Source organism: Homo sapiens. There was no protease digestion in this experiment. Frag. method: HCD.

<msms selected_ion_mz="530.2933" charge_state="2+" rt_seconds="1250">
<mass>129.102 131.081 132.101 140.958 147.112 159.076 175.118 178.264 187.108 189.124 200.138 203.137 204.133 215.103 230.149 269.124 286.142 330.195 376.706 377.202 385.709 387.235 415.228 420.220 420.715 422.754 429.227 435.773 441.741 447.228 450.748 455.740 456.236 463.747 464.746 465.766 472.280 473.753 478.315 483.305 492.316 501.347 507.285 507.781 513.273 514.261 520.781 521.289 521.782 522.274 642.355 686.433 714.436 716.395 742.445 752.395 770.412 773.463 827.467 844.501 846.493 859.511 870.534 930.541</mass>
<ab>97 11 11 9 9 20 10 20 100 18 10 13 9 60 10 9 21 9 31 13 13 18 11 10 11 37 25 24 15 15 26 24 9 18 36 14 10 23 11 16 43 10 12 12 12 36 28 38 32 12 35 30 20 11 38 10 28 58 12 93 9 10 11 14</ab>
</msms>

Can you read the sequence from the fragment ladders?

The precursor's neutral mass is 1058.572 Da, given m/z 530.2933 and charge 2+.

y series, reading in from the C-terminus, initial value water plus a proton (19.018):
y1 132.101: +113.083 = L/I
y2 203.137: +71.036 = A
y? 930.541: +727.404 = a gap that this step does not resolve
Delta (MH+ - last y): 129.04 = E

We read the b series from the N-terminus, starting from a proton (1.007):
b? 514.261: +513.254 = a gap that this step does not resolve
b? 642.355: +128.094 = K
b? 770.412: +128.057 = Q
From the final b ion to the whole peptide (MH+ minus water): 271.16 = a gap that this step does not resolve

Between the cleavages of b 514.261 and y 930.541, by the precursor mass: 384.22 = a gap that this step does not resolve
Between the cleavages of b 770.412 and y 203.137, by the precursor mass: 87.04 = S

Putting the steps together: E<gap 384.22>KQSAL. This is not a full sequence. Mass does not tell L from I, so L stands for either.

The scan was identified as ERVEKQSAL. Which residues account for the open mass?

384.22: RVE, 384.212 by calculation
Whole peptide: calculated 1058.572 Da, measured 1058.572.

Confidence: confident
What each peak is: 132.101 (y1), 203.137 (y2), 930.541 (y8), 465.766 (y8^2+), 514.261 (b4), 642.355 (b5), 770.412 (b6), 385.709 (b6^2+), 429.227 (b7^2+), 464.746 (b8^2+), 269.124 (b2-NH3), 752.395 (b6-H2O), 376.706 (b6-H2O^2+), 377.202 (b6-NH3^2+), 420.220 (b7-H2O^2+), 420.715 (b7-NH3^2+), 455.740 (b8-H2O^2+), 456.236 (b8-NH3^2+), 521.289 (precursor-H2O^2+), 521.782 (precursor-NH3^2+), 415.228 (int(KQSA))